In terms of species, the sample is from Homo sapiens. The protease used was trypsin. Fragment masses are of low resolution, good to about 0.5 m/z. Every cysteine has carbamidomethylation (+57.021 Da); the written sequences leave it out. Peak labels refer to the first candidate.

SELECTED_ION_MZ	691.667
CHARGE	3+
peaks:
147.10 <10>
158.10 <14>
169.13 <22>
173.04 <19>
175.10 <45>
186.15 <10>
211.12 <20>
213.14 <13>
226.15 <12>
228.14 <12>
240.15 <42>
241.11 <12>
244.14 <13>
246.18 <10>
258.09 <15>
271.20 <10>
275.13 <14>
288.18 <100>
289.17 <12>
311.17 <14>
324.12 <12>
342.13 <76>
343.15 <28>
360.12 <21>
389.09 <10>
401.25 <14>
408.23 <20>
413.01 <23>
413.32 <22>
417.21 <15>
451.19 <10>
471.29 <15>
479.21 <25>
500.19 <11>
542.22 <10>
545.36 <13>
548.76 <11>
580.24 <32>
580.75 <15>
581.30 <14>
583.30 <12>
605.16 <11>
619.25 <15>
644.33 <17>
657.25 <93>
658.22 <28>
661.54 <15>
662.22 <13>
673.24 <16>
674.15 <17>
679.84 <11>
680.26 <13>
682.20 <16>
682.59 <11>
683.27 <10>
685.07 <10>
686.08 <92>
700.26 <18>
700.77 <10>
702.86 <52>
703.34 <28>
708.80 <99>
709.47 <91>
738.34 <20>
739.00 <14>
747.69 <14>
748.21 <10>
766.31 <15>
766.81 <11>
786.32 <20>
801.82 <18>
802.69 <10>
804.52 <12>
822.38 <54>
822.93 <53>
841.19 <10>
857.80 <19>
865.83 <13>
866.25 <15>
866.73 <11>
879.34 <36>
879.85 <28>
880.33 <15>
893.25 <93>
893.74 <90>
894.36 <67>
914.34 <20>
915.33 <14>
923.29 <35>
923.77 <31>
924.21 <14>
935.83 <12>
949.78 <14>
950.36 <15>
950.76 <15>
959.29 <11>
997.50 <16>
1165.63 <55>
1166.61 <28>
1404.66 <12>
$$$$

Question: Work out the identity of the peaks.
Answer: 158.10 [y1-17]; 175.10 [y1]; 211.12 [b2-17]; 228.14 [b2]; 271.20 [y2-17]; 288.18 [y2]; 417.21 [y3]; 471.29 [b4]; 500.19 [y8^2]; 542.22 [b5]; 545.36 [y4]; 580.24 [y9^2]; 644.33 [b11^2]; 657.25 [b6]; 658.22 [b6 iso1]; 673.24 [y5]; 686.08 [parent-18^3]; 700.77 [b12^2]; 708.80 [y11^2]; 766.31 [y12^2]; 786.32 [y6]; 801.82 [y13^2]; 866.25 [y14^2]; 893.25 [b15^2]; 914.34 [b8]; 915.33 [b8 iso1]; 923.29 [y15^2]

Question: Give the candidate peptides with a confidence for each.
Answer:
* ARDQADQECGRLQQELR | 0.99

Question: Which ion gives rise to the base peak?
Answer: The ion at m/z 288.18 is y2, corresponding to the last 2 residues (LR), charge 1+.

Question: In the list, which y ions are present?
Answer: y1, y2, y3, y4, y5, y6, y8, y9, y11, y12, y13, y14 and y15.